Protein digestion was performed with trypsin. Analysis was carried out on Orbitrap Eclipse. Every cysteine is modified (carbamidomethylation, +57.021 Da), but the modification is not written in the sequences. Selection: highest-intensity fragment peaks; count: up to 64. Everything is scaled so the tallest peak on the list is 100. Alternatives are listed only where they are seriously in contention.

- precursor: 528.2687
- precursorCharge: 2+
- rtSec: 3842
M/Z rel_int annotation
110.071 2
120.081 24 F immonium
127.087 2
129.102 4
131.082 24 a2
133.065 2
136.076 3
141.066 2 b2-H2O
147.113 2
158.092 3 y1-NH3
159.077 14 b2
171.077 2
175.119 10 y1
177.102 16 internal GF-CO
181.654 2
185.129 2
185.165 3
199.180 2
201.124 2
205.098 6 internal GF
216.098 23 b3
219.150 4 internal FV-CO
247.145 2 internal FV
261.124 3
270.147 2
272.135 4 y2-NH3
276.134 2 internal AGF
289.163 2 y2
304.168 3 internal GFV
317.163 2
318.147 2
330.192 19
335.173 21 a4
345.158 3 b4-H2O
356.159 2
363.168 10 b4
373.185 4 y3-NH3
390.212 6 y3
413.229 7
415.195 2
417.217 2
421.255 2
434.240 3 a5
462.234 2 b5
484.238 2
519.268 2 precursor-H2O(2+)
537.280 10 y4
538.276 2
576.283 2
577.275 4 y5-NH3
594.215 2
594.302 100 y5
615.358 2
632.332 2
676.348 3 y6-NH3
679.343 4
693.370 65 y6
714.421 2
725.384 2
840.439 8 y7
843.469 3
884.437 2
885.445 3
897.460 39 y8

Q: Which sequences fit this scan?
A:
* SAGFVGFTNR, 99%